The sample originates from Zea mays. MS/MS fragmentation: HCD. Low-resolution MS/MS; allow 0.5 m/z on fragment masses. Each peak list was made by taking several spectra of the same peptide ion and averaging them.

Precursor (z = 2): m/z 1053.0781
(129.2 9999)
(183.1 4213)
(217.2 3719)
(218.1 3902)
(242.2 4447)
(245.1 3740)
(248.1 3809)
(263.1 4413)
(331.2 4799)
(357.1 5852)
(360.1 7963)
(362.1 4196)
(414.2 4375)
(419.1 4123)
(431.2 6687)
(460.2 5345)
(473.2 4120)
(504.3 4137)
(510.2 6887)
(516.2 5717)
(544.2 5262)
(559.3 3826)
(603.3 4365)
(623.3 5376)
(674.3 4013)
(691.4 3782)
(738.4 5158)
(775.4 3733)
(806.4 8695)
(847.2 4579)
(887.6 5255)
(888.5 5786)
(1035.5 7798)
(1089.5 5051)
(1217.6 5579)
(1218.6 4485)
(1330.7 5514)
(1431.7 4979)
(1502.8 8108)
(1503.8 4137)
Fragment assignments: y2 +AK at 218.1; y3 +I at 331.2; y4 +E at 460.2; y5 +V at 559.3; y8 +SIQ at 887.6; y10 +SD at 1089.5; y11 +Q at 1217.6; y12 +L at 1330.7; y13 +T at 1431.7; y14 +A at 1502.8; b2 +LK at 242.2; b3 +D at 357.1; b4 +F at 504.3; b5 +V at 603.3; b6 +A at 674.3; b7 +T at 775.4; b8 +L at 888.5; y14+i at 1503.8
Candidate peptides:
* LKDFVATLQSDSIQVEIAK, near certain, 99%
Elemental formula: C94H157N23O31 | Intensity explained: 43% | Bond coverage: 13 of 18 | Order taken from the database: L1-K2, S10-D11, S12-Q14, A18-K19